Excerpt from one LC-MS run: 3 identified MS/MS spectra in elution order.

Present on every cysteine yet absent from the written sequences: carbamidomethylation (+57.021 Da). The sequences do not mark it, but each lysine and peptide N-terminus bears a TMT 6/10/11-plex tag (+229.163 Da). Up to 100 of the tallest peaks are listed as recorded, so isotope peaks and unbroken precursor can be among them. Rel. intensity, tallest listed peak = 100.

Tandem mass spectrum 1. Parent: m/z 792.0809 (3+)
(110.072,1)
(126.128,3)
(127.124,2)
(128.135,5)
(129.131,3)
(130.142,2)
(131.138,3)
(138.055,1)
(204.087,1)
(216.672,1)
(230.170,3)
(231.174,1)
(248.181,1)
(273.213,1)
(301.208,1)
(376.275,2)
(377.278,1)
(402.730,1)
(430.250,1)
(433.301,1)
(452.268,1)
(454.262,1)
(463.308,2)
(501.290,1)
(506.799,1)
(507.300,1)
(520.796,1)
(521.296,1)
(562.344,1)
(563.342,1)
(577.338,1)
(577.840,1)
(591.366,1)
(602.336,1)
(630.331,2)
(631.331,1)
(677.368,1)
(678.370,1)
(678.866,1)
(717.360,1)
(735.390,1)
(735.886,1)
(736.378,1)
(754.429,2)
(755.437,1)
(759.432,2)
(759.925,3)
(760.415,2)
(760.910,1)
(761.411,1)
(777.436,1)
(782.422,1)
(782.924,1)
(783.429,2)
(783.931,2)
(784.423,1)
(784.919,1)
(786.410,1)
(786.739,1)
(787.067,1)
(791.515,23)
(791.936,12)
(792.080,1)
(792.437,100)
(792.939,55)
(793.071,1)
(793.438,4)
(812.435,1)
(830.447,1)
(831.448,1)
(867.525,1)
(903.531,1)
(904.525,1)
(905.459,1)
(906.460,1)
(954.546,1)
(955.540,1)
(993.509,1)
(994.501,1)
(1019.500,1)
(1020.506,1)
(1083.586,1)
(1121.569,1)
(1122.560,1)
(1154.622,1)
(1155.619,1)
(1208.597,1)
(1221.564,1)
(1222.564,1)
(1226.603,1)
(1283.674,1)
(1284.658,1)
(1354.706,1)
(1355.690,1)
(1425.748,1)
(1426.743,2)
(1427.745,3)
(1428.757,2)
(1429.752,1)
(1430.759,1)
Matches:
1) SHPGPVVHISDNPMDEGK: 99%
Calculated monoisotopic mass: 2373.2153 Da
Mass error: +2.4 ppm
Source protein: Syntaxin-binding protein 5 (Stxbp5, Q9WU70)
Observed mass: 2373.221 Da
Peak identities: 128.14 (reporter), 126.13 (reporter), 131.14 (reporter), 230.17 (cleaved tag), 129.13 (reporter), 130.14 (reporter), 127.12 (reporter), 376.28 (y1+), 520.80 (b8++), 905.46 (y6+), 521.30 (b8++ 13C), 110.07 (imm(H)), 786.74 (prec-NH3+++ 13C), 735.39 (b12++), 454.26 (b2+), 1221.56 (y9+), 678.37 (b11++), 903.53 (b7+), 792.08 (prec+++), 786.41 (prec-NH3+++), 735.89 (b12++ 13C), 452.27 (b7++), 577.34 (b9++), 562.34 (y3+), 433.30 (y2+), 377.28 (y1+ 13C), 1222.56 (y9+ 13C), 677.37 (y4+), 906.46 (y6+ 13C), 563.34 (y3+ 13C), 787.07 (prec-NH3+++ 13C2), 1020.51 (y17-H2O++), 577.84 (b9++ 13C), 678.87 (b11++ 13C), 1019.50 (y7+), 402.73 (b6++), 231.17 (cleaved tag 13C)

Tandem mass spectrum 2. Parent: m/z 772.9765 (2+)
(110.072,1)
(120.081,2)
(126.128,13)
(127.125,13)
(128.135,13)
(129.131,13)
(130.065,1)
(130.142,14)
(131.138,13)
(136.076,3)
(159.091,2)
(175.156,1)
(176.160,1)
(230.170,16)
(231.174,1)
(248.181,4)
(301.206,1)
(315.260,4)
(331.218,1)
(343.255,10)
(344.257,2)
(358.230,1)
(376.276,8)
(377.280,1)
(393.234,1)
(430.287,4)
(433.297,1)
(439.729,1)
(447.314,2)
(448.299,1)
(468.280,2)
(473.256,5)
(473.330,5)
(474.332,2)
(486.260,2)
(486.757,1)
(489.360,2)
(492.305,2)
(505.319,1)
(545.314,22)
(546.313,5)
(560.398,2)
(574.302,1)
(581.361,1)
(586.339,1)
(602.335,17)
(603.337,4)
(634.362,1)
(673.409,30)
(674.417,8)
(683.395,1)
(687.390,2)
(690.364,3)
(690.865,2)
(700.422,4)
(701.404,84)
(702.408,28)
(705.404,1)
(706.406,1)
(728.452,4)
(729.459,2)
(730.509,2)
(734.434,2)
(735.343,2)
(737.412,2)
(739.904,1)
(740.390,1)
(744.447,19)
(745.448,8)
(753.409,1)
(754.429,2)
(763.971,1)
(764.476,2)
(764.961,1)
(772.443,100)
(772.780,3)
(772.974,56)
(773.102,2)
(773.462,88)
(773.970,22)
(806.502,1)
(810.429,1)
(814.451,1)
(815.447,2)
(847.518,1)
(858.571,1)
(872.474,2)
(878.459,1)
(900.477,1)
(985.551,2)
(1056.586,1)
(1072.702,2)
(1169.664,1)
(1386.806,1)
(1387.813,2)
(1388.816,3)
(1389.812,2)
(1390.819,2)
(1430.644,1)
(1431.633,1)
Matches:
1) AGDTLQGIALK: 90%
Calculated monoisotopic mass: 1543.9339 Da
Mass error: +2.9 ppm
Source protein: LysM and putative peptidoglycan-binding domain-containing protein 2 (Lysmd2, A0A8J8XSR6)
Observed mass: 1543.938 Da
Peak identities: 772.97 (prec++), 230.17 (cleaved tag), 130.14 (reporter), 127.13 (reporter), 131.14 (reporter), 126.13 (reporter), 128.14 (reporter), 129.13 (reporter), 376.28 (y1+), 546.31 (a4+), 473.26 (b3+), 560.40 (y3+), 687.39 (b5+), 489.36 (y2+), 872.47 (b7+), 815.45 (b6+), 730.51 (y5+), 1072.70 (y8+), 985.55 (b8+), 764.48 (prec-NH3++), 763.97 (prec-H2O++), 231.17 (cleaved tag 13C), 301.21 (b1+), 1056.59 (b9+), 358.23 (b2+), 1169.66 (b10+), 377.28 (y1+ 13C), 574.30 (b4+), 858.57 (y6+)

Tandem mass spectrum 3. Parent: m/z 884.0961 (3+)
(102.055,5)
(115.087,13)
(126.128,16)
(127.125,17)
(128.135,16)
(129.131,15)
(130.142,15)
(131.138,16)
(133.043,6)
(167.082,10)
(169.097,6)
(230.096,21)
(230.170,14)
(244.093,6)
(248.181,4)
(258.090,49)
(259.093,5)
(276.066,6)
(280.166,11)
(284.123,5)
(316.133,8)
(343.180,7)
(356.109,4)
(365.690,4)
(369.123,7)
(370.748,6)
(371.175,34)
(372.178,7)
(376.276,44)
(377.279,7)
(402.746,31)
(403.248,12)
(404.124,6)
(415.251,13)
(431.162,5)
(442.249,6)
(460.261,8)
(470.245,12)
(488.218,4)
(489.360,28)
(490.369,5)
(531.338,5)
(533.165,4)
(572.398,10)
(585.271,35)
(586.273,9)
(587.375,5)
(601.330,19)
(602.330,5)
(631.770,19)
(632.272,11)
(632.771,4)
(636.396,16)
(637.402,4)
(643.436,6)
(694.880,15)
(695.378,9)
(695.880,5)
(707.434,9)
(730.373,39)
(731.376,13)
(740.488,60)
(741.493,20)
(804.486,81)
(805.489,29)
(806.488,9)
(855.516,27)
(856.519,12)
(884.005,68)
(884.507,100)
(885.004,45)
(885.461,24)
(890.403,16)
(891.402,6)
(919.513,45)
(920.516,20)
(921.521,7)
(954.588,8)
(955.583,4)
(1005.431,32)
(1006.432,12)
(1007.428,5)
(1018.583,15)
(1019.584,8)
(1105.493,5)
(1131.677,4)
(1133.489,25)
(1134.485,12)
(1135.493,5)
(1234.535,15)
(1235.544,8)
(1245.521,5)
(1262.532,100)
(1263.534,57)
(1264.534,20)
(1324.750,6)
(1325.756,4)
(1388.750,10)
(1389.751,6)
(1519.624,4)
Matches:
1) GQWECDQEPCLVDPAM(+15.99)IK: 99%
Calculated monoisotopic mass: 2649.2643 Da
Mass error: +0.8 ppm
Source protein: Tubulointerstitial nephritis antigen-like (Tinagl1, Q9EQT5)
Observed mass: 2649.266 Da
Peak identities: 1262.53 (b8+), 804.49 (y5+), 740.49 (y5-CH4SO+), 1263.53 (b8+ 13C), 258.09 (internal-PC), 919.51 (y6+), 376.28 (y1+), 730.37 (b4+), 585.27 (internal-PCLVD), 371.18 (internal-PCL), 1005.43 (b6+), 402.75 (y5++), 805.49 (y5+ 13C), 489.36 (y2+), 855.52 (y6-CH4SO+), 1133.49 (b7+), 230.10 (internal-PC-CO), 1264.53 (b8+ 13C2), 920.52 (y6+ 13C), 741.49 (y5-CH4SO+ 13C), 601.33 (b3+), 127.13 (reporter), 128.14 (reporter), 126.13 (reporter), 890.40 (b5+), 131.14 (reporter), 636.40 (y3+), 1018.58 (y7+), 129.13 (reporter), 130.14 (reporter), 1234.54 (a8+), 694.88 (y10++), 230.17 (cleaved tag), 415.25 (b2+), 731.38 (b4+ 13C), 1006.43 (b6+ 13C), 1134.49 (b7+ 13C), 470.25 (internal-PCLV), 403.25 (y5++ 13C), 856.52 (y6-CH4SO+ 13C), 1388.75 (y10+), 572.40 (y3-CH4SO+), 806.49 (y5+ 13C2), 707.43 (y4+), 695.38 (y10++ 13C), 586.27 (internal-PCLVD 13C), 460.26 (y6++), 1235.54 (a8+ 13C), 954.59 (y7-CH4SO+), 316.13 (internal-PAM(+15.99)), 1019.58 (y7+ 13C), 372.18 (internal-PCL 13C), 377.28 (y1+ 13C), 921.52 (y6+ 13C2), 276.07 (internal-CD), 404.12 (internal-CDQ), 643.44 (y4-CH4SO+), 133.04 (imm(C(cam))), 370.75 (y5-CH4SO++), 1324.75 (y10-CH4SO+), 1389.75 (y10+ 13C), 244.09 (internal-DQ), 891.40 (b5+ 13C), 169.10 (internal-PA), 259.09 (internal-PC 13C), 431.16 (internal-DPAM(+15.99)), 102.06 (imm(E)), 284.12 (internal-DPA), 1105.49 (a7+), 602.33 (b3+ 13C), 1007.43 (b6+ 13C2), 695.88 (y10++ 13C2), 1135.49 (b7+ 13C2), 488.22 (internal-CLVD), 955.58 (y7-CH4SO+ 13C), 533.17 (internal-ECDQ), 1519.62 (b10+), 637.40 (y3+ 13C), 1325.76 (y10-CH4SO+ 13C)

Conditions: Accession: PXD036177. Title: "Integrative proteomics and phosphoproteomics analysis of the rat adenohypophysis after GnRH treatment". The sample analysed here came from Rattus norvegicus. Recorded for this sample: material: adenohypophysis; multiplexed conditions: negative control and GnRH (gonadorelin) treated. Digested with trypsin. Instrument = Q Exactive HF; fragmentation = HCD.